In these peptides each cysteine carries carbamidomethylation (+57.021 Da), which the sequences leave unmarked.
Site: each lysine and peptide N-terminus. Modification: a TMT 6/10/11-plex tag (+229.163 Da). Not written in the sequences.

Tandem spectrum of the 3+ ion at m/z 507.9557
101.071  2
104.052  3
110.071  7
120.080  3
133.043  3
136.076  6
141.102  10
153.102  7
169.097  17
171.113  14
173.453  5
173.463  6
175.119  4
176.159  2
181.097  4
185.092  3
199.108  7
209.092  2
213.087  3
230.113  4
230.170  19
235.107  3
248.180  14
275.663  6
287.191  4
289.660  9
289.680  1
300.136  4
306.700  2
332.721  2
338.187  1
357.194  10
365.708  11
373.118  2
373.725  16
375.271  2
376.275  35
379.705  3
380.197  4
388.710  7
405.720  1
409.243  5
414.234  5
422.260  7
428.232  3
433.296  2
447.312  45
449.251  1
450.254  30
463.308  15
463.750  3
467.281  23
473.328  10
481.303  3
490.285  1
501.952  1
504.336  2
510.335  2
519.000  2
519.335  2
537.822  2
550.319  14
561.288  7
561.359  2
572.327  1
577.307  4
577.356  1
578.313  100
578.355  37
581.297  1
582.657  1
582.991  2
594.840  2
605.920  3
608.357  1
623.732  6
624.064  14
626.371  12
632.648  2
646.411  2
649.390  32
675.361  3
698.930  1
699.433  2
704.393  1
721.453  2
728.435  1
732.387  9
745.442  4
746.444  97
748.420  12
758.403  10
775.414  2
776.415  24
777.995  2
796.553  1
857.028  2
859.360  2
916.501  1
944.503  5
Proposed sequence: GYQPTPAMAK (confidence 0.99)
Molecular formula: C63[13C]8H114N14[15N]2O18S
Monoisotopic mass: 1520.8427 Da
Protein: Epidermal growth factor receptor kinase substrate 8-like protein 2 (EPS8L2, Q9H6S3)
Location: 486-495
Species: Homo sapiens
Precursor neutral mass: 1520.845 Da
Marked peaks:
| m/z | ion |
|---|---|
| 376.275 | y1 |
| 447.312 | y2 |
| 578.355 | y3 |
| 289.680 | y3²⁺ |
| 649.390 | y4 |
| 746.444 | y5 |
| 373.725 | y5²⁺ |
| 287.191 | b1 |
| 450.254 | b2 |
| 578.313 | b3 |
| 675.361 | b4 |
| 776.415 | b5 |
| 944.503 | b7 |
| 561.288 | b3-NH3 |
| 758.403 | b5-H2O |
| 422.260 | a2 |
| 550.319 | a3 |
| 748.420 | a5 |
| 501.952 | precursor-H2O³⁺ |
| 141.102 | int PA-CO |
| 169.097 | int PA |
| 171.113 | int PT-CO |
| 181.097 | int PT-H2O |
| 199.108 | int PT |
| 300.136 | int PAM |
| 101.071 | imm. Q |
| 104.052 | imm. M |
| 136.076 | imm. Y |
| 230.170 | whole tag |

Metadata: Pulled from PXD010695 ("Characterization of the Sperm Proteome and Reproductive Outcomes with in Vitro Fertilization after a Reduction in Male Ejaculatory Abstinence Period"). Biological source: Homo sapiens. Sample details: material: sperm from semen; clinical group: normal. Proteins were cut into peptides with trypsin. Acquisition: HCD on Orbitrap Fusion.